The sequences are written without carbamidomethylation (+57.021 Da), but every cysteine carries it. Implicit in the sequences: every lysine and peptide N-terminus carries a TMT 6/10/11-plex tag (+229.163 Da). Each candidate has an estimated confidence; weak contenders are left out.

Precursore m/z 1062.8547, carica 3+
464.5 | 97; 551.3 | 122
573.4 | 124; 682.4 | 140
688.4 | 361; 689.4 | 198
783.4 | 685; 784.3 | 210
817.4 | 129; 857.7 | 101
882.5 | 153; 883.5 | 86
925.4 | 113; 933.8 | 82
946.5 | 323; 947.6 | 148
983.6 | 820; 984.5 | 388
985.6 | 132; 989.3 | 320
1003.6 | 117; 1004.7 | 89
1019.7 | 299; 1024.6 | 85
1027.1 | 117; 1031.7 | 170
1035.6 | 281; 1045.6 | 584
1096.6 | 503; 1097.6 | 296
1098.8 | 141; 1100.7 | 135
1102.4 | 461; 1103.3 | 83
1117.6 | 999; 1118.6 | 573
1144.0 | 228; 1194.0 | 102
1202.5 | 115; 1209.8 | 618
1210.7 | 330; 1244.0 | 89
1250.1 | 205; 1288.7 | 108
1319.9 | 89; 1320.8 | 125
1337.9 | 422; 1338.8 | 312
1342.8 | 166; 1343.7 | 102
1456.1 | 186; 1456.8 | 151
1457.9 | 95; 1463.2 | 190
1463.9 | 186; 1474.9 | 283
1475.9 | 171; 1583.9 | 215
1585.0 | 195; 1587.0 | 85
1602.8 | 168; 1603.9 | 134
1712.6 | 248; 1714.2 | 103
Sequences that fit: {"LTEDEEGNPQLQQ[Deamidated]HQLITVTMSSDSR": "35%", "LTEDEEGNPQ[Deamidated]LQQHQLITVTMSSDSR": "30%", "LTEDEEGNPQLQ[Deamidated]QHQLITVTMSSDSR": "25%", "LTEDEEGN[Deamidated]PQLQQHQLITVTMSSDSR": "5%"}
Organism: Mus musculus
Precursor neutral mass: 3185.542 Da
Peak identities (best match):
464.5 | 97 "unassigned"; 551.3 | 122 "y5+"
573.4 | 124 "b3+"; 682.4 | 140 "y6+"
688.4 | 361 "b4+"; 689.4 | 198 "b4+ 13C"
783.4 | 685 "y7+"; 784.3 | 210 "y7+ 13C"
817.4 | 129 "b5+"; 857.7 | 101 "unassigned"
882.5 | 153 "y8+"; 883.5 | 86 "y8+ 13C"
925.4 | 113 "b14++"; 933.8 | 82 "unassigned"
946.5 | 323 "b6+"; 947.6 | 148 "b6+ 13C"
983.6 | 820 "y9+"; 984.5 | 388 "y9+ 13C"
985.6 | 132 "unassigned"; 989.3 | 320 "b15++"
1003.6 | 117 "b7+"; 1004.7 | 89 "b7+ 13C"
1019.7 | 299 "unassigned"; 1024.6 | 85 "unassigned"
1027.1 | 117 "unassigned"; 1031.7 | 170 "unassigned"
1035.6 | 281 "y18++"; 1045.6 | 584 "unassigned"
1096.6 | 503 "y10+"; 1097.6 | 296 "y10+ 13C"
1098.8 | 141 "unassigned"; 1100.7 | 135 "b8-NH3+"
1102.4 | 461 "b17++"; 1103.3 | 83 "unassigned"
1117.6 | 999 "b8+"; 1118.6 | 573 "b8+ 13C"
1144.0 | 228 "unassigned"; 1194.0 | 102 "unassigned"
1202.5 | 115 "unassigned"; 1209.8 | 618 "y11+"
1210.7 | 330 "y11+ 13C"; 1244.0 | 89 "unassigned"
1250.1 | 205 "y22++"; 1288.7 | 108 "unassigned"
1319.9 | 89 "unassigned"; 1320.8 | 125 "y12-NH3+"
1337.9 | 422 "y12+"; 1338.8 | 312 "y12+ 13C"
1342.8 | 166 "b10+"; 1343.7 | 102 "b10+ 13C"
1456.1 | 186 "unassigned"; 1456.8 | 151 "unassigned"
1457.9 | 95 "unassigned"; 1463.2 | 190 "b24++"
1463.9 | 186 "unassigned"; 1474.9 | 283 "y13+"
1475.9 | 171 "y13+ 13C"; 1583.9 | 215 "b12+"
1585.0 | 195 "b12+ 13C"; 1587.0 | 85 "unassigned"
1602.8 | 168 "unassigned"; 1603.9 | 134 "unassigned"
1712.6 | 248 "unassigned"; 1714.2 | 103 "unassigned"

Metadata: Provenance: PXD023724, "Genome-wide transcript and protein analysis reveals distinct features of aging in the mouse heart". Species: Mus musculus. The sample: strain: Diversity Outbred; material: heart; mixed in run: 10 mice of ages 6, 12 and 18 months, both sexes. Digestion protease: trypsin. How were the spectra acquired? On Orbitrap Fusion, using CID. The fragment scans are low resolution (about ±0.5 m/z).